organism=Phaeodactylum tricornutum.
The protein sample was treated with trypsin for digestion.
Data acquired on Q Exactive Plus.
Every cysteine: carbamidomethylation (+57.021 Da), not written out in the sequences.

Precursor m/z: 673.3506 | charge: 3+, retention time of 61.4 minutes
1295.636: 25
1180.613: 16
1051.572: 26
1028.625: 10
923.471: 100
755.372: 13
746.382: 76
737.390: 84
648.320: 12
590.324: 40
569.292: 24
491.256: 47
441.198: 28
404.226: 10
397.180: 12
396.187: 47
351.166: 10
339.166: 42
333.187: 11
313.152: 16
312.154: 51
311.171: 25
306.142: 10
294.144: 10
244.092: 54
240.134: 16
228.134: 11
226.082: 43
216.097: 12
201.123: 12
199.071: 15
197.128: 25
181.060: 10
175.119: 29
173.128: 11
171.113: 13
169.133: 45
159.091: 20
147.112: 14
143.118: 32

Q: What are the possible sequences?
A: ENLGLPVDEKWFVSAGTR (confidence 0.99)

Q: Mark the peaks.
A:
int(LG-CO)	143.118
imm W	159.091
int(PV-CO)	169.133
int(LG)	171.113
y1	175.119
int(PV)	197.128
a2	216.097
b2-H2O	226.082
int(NL)	228.134
b2	244.092
int(PVD)	312.154
y3	333.187
b3-H2O	339.166
b4-H2O	396.187
y4	404.226
int(PVDE)	441.198
y5	491.256
int(PVDEK)	569.292
y6	590.324
y11++	648.320
y7	737.390
y13++	746.382
int(PVDEKW)	755.372
y8	923.471
y9	1051.572
y10	1180.613
y11	1295.636